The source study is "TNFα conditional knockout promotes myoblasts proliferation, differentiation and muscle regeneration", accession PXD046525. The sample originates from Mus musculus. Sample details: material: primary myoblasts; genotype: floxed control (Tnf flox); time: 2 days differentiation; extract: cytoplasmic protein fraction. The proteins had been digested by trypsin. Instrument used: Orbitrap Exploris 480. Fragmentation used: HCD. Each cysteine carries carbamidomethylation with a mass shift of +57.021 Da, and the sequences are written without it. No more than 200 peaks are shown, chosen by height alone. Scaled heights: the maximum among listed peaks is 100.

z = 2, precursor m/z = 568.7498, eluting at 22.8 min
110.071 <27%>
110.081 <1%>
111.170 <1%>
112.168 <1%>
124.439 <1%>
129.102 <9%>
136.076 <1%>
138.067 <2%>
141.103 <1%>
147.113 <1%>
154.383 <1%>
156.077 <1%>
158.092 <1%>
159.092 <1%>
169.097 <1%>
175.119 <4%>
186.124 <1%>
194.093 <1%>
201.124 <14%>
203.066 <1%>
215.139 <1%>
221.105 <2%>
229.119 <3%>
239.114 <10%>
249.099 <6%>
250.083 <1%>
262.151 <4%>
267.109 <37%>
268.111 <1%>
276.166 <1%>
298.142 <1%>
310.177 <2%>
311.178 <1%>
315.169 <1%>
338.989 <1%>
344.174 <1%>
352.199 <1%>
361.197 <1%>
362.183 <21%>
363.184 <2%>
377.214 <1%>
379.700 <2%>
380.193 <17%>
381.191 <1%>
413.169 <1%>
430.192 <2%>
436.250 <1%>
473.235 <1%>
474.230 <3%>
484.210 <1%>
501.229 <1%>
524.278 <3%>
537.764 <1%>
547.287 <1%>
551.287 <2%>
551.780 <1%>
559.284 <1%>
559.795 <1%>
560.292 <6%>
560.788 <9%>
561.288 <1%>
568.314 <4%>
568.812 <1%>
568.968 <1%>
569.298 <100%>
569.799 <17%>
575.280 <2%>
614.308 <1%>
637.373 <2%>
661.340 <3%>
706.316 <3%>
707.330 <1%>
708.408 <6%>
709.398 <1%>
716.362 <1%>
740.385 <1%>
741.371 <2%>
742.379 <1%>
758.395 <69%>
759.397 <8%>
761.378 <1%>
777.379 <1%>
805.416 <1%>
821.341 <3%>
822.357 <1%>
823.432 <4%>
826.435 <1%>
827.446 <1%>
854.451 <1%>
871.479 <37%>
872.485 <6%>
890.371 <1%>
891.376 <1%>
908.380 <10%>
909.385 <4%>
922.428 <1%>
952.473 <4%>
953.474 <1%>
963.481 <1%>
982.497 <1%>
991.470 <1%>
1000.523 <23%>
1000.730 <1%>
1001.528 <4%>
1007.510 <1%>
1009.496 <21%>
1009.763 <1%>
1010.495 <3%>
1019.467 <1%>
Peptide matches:
* DISDMTPDSR, good
Theoretical neutral mass: 1135.4816 Da; Precursor mass error: +3.1 ppm; Bonds covered: 7 of 9; From protein: Trafficking protein particle complex subunit 12 (Trappc12, Q8K2L8); Protein's organism: Mus musculus; Residues the ladder does not order: D1-I2, P7-D8
Annotation: 158.092 (y1-17), 175.119 (y1), 201.124 (a2), 229.119 (b2), 262.151 (y2), 298.142 (b3-18), 413.169 (b4-18), 474.230 (y4), 575.280 (y5), 706.316 (y6), 821.341 (y7), 890.371 (y8-18), 891.376 (y8-18 13C), 908.380 (y8), 909.385 (y8 13C)